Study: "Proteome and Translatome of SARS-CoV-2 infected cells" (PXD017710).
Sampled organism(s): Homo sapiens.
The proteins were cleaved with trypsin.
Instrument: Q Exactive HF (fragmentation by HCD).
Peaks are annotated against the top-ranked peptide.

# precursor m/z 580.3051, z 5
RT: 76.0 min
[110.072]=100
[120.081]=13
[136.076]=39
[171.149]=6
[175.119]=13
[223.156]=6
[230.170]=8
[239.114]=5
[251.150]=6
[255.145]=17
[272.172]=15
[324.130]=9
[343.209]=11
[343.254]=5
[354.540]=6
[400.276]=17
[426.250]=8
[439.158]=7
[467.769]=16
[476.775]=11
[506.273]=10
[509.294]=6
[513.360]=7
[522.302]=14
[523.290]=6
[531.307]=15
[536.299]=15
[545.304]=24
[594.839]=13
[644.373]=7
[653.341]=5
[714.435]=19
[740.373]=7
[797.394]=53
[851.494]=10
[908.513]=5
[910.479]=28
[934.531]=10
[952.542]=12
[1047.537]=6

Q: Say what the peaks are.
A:
ion	m/z
y1	175.119
y2	272.172
y3	343.209
y4	506.273
y5	653.341
y6	740.373
y7	797.394
y8	910.479
y9	1047.537
b1	343.254
b2	400.276
b3	513.360
b5	714.435
b6	851.494
b6++	426.250
b7	952.542
b7++	476.775
b8++	545.304
b9++	594.839
b10++	644.373
y2-NH3	255.145
b7-H2O	934.531
b7-H2O++	467.769
b8-H2O++	536.299
int(HL-CO)	223.156
int(HT)	239.114
int(HL)	251.150
int(GEH)	324.130
int(DGEH)	439.158
Imm-H	110.072
Imm-F	120.081
Imm-Y	136.076
cleaved tag	230.170

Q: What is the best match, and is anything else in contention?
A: [TMT6plex]-LGISNHTHVVVYDGEHLGSFYAPR [0.99]

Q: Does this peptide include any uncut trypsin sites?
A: None present.